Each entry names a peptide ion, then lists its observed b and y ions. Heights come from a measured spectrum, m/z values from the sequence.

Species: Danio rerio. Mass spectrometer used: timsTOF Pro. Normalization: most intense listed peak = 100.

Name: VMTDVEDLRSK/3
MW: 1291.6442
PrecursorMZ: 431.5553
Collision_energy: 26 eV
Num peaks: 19
231.116 4 b2
234.145 8 y2
252.169 6 y4++
309.682 5 y5++
332.164 11 b3
374.203 5 y6++
390.246 21 y3
423.738 17 y7++
447.191 6 b4
481.251 24 y8++
503.330 100 y4
530.261 2 b9++
531.775 35 y9++
597.295 15 y10++
618.357 59 y5
747.400 96 y6
846.468 49 y7
961.495 11 y8
1062.543 3 y9

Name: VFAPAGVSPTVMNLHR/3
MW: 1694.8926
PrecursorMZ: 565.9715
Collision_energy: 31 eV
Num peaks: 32
247.144 21 b2
270.156 4 y4++
312.178 21 y2
318.181 5 b3
335.676 14 y5++
385.211 11 y6++
415.234 8 b4
425.262 23 y3
435.734 10 y7++
484.261 53 y8++
486.271 10 b5
527.777 21 y9++
539.305 27 y4
543.293 9 b6
577.311 8 y10++
605.822 10 y11++
641.340 18 y12++
642.361 4 b7
670.345 100 y5
689.867 34 y13++
725.385 15 y14++
729.393 5 b8
769.414 33 y6
798.919 11 y15++
826.446 2 b9
870.461 35 y7
967.514 86 y8
1026.562 8 b11
1054.546 42 y9
1153.615 6 y10
1210.636 13 y11
1281.673 6 y12

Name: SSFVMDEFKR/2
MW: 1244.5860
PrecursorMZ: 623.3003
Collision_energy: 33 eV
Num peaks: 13
322.140 37 b3
421.208 26 b4
450.282 100 y3
552.249 17 b5
579.325 74 y4
667.276 7 b6
694.352 60 y5
796.318 9 b7
825.392 49 y6
924.461 91 y7
943.387 7 b8
1071.482 29 b9
1071.529 7 y8

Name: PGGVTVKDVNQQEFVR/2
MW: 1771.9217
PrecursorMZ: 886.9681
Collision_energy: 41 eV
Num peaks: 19
274.187 21 y2
311.171 100 b4
412.219 48 b5
421.256 53 y3
511.287 50 b6
550.298 42 y4
639.382 70 b7
678.357 9 y5
754.409 49 b8
806.416 20 y6
853.478 49 b9
920.458 78 y7
967.521 21 b10
1019.527 46 y8
1134.554 20 y9
1262.649 44 y10
1352.680 9 b13
1361.717 18 y11
1499.749 19 b14

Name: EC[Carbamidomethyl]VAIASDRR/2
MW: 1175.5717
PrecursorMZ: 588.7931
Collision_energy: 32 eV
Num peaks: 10
331.220 31 y2
389.149 13 b3
446.247 100 y3
460.186 33 b4
604.316 50 y5
717.400 39 y6
731.339 40 b7
788.437 13 y7
846.366 40 b8
1002.467 14 b9

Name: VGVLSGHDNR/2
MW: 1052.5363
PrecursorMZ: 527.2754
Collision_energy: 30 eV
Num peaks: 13
256.166 14 b3
289.162 34 y2
369.250 9 b4
404.189 16 y3
456.282 15 b5
541.248 28 y4
598.269 82 y5
650.362 9 b7
685.301 100 y6
765.389 7 b8
798.385 36 y7
897.454 18 y8
954.475 11 y9

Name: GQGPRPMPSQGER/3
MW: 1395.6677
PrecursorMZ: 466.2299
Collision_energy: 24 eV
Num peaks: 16
297.161 46 b6++
304.162 52 y2
337.167 59 y6++
361.183 39 y3
411.208 39 b8++
489.242 77 y4
496.263 58 b5
576.274 25 y5
577.790 26 y10++
593.315 28 b6
606.301 100 y11++
673.326 37 y6
724.356 25 b7
804.367 29 y7
901.420 21 y8
908.441 10 b9

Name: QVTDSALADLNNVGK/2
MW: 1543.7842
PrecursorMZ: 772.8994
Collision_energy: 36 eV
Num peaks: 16
228.134 98 b2
303.203 72 y3
417.246 15 y4
444.209 76 b4
531.241 73 b5
531.289 33 y5
602.278 31 b6
644.373 51 y6
715.362 16 b7
759.400 85 y7
830.437 48 y8
901.426 70 b9
943.521 100 y9
1014.558 54 y10
1216.617 51 y12
1317.664 36 y13

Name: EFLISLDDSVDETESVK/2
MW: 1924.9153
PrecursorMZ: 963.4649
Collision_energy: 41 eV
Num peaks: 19
277.118 36 b2
333.213 19 y3
390.202 100 b3
503.286 71 b4
563.304 100 y5
590.318 62 b5
692.346 36 y6
703.403 36 b6
807.373 83 y7
818.429 59 b7
906.441 71 y8
933.456 16 b8
993.474 60 y9
1020.488 48 b9
1108.500 36 y10
1223.527 38 y11
1336.611 40 y12
1423.643 36 y13
1536.728 17 y14

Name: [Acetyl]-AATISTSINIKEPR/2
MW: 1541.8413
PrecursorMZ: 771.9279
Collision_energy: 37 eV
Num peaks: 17
272.172 34 y2
286.140 100 b3
399.224 77 b4
401.214 56 y3
486.256 91 b5
529.309 44 y4
587.304 54 b6
642.393 52 y5
674.336 19 b7
756.436 70 y6
869.520 54 y7
901.463 8 b9
956.552 42 y8
1014.547 34 b10
1057.600 23 y9
1144.632 46 y10
1257.716 9 y11

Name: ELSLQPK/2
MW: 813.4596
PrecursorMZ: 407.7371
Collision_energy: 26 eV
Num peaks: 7
243.134 7 b2
244.166 45 y2
330.166 3 b3
372.224 14 y3
485.308 38 y4
572.340 100 y5
685.424 21 y6

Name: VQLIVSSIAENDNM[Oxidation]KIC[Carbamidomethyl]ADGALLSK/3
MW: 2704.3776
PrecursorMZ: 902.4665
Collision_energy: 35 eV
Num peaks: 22
228.134 35 b2
341.218 51 b3
454.302 41 b4
460.313 50 y4
553.371 47 b5
588.372 11 y6
703.398 25 y7
718.865 59 y13++
727.435 10 b7
829.925 35 b15++
833.400 25 y15++
840.519 30 b8
886.467 22 b16++
897.922 51 y16++
933.440 67 y17++
934.466 31 y9
989.982 27 y18++
1033.498 40 y19++
1077.014 100 y20++
1126.548 32 y21++
1183.091 29 y22++
1239.633 55 y23++

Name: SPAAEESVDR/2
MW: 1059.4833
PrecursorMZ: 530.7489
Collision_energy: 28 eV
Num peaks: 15
256.129 9 b3
290.146 6 y2
327.166 13 b4
389.214 7 y3
456.209 10 b5
476.246 46 y4
585.251 8 b6
605.289 7 y5
672.284 7 b7
734.332 82 y6
771.352 1 b8
805.369 46 y7
876.406 100 y8
886.379 4 b9
973.458 6 y9